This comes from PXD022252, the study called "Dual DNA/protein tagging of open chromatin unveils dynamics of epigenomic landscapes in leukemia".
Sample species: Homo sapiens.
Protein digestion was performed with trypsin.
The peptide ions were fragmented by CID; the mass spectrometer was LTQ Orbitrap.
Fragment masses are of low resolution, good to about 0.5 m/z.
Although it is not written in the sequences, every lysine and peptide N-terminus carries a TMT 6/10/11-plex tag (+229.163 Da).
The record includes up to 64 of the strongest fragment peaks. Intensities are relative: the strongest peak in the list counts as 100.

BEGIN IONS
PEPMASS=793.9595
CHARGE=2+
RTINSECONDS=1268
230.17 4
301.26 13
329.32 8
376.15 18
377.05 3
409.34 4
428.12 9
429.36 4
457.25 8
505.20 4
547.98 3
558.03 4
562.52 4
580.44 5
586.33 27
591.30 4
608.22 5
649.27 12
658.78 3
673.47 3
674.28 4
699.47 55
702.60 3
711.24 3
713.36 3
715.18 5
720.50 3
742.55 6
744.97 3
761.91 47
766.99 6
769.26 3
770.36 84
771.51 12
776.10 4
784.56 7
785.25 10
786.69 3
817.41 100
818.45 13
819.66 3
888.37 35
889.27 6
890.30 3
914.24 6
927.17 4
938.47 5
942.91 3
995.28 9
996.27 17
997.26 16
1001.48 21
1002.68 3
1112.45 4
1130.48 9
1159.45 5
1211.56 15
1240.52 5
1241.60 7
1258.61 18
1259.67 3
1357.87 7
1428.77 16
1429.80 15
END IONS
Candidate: VQELAPASGEK
Posterior probability: 99%
Could also be: none in contention
Mods: only the fixed ones
Molecular formula: C64[13C]8H121N15[15N]2O22
Calculated monoisotopic mass: 1585.9081 Da
Error: -2.3 ppm
Bonds covered: 8 of 10
From protein: Genetic suppressor element 1 (GSE1, Q14687)
Residues: 963-973
Neutral mass: 1585.904 Da
Interpreted peaks: a1 = 301.26; b1 = 329.32; y1 = 376.15; y1 M+1 = 377.05; y6 2+ = 409.34; b2 = 457.25; y2 = 505.20; b3 = 586.33; y4 = 649.27; b4 = 699.47; b5 = 770.36; b5 M+1 = 771.51; y6 = 817.41; y6 M+1 = 818.45; y7 = 888.37; y7 M+1 = 889.27; b7 = 938.47; y8 = 1001.48; y9-H2O = 1112.45; y9 = 1130.48; b10 = 1211.56; y10-H2O = 1240.52; y10-NH3 = 1241.60; y10 = 1258.61; y10 M+1 = 1259.67